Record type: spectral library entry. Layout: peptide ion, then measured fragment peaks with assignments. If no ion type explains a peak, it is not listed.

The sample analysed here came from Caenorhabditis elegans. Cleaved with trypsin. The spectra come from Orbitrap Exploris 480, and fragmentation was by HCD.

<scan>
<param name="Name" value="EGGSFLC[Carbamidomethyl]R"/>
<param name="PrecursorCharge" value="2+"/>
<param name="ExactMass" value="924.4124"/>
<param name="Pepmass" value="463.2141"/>
<mass_to_charge>120.080 169.061 175.118 335.150 448.231 595.302 682.324 739.355</mass_to_charge>
<intensity>100 16 46 38 63 43 15 13</intensity>
<assignment>"imm. F" "b2-H2O" "y1" "y2" "y3" "y4" "y5" "y6"</assignment>
</scan>
Reliability: 0.99

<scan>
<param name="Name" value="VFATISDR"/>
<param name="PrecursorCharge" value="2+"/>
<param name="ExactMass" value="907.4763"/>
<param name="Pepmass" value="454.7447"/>
<mass_to_charge>120.080 145.097 158.092 173.091 175.118 187.143 191.117 215.138 219.114 219.148 247.143 290.146 318.179 320.158 322.669 360.147 377.176 396.206 490.261 573.293 591.307 644.332 662.344 791.406 809.412</mass_to_charge>
<intensity>66 2 3 3 19 15 5 5 3 69 29 2 4 2 2 4 11 4 13 1 35 9 100 3 29</intensity>
<assignment>"imm. F" "int. AT-CO" "y1-NH3" "int. AT" "y1" "int. TI-CO" "int. FA-CO" "int. TI" "int. FA" "a2" "b2" "y2" "b3" "int. FAT" "y6-H2O²⁺" "y3-NH3" "y3" "y7-H2O²⁺" "y4" "y5-H2O" "y5" "y6-H2O" "y6" "y7-H2O" "y7"</assignment>
</scan>
Reliability: 0.99

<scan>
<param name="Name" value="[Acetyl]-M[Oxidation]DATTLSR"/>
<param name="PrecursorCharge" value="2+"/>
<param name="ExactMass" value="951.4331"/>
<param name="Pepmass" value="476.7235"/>
<mass_to_charge>145.097 162.057 173.091 175.118 190.052 241.082 245.122 262.150 305.078 375.235 376.116 444.722 577.326 630.358 648.366 745.375 763.390</mass_to_charge>
<intensity>7 10 5 16 93 7 4 11 32 8 5 13 47 5 25 10 100</intensity>
<assignment>"int. AT-CO" "a1" "int. AT" "y1" "b1" "b2-CH4SO" "y2-NH3" "y2" "b2" "y3" "b3" "precursor-CH4SO²⁺" "y5" "y6-H2O" "y6" "y7-H2O" "y7"</assignment>
</scan>
Reliability: 0.99

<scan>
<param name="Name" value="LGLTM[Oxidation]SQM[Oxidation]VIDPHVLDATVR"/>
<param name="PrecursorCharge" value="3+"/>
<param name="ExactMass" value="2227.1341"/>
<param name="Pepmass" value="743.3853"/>
<mass_to_charge>143.117 171.112 175.119 235.118 363.131 446.273 455.756 504.282 532.281 561.793 562.294 667.879 674.379 773.448 1007.559 1122.595 1221.587</mass_to_charge>
<intensity>5 7 10 29 5 10 12 100 5 6 9 5 27 23 25 13 7</intensity>
<assignment>"a2" "b2" "y1" "int. PH" "int. M[Oxidation]SQ" "y4" "y8²⁺" "y9²⁺" "b5" "y10²⁺" "int. PHVLD" "y12²⁺" "y6" "y7" "y9" "y10" "b11"</assignment>
</scan>
Reliability: 0.99

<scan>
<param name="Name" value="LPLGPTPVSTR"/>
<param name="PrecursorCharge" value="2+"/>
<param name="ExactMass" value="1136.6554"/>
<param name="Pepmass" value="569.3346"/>
<mass_to_charge>143.118 171.112 175.118 183.148 211.143 268.163 321.682 324.226 379.213 381.247 512.790 559.318 757.416 814.437 927.520 1024.576</mass_to_charge>
<intensity>4 4 9 54 58 15 5 8 5 13 72 23 41 100 52 10</intensity>
<assignment>"int. LG-CO" "int. LG" "y1" "a2" "b2" "int. PLG" "y6-H2O²⁺" "b3" "y7²⁺" "b4" "y10²⁺" "y5" "y7" "y8" "y9" "y10"</assignment>
</scan>
Reliability: 0.99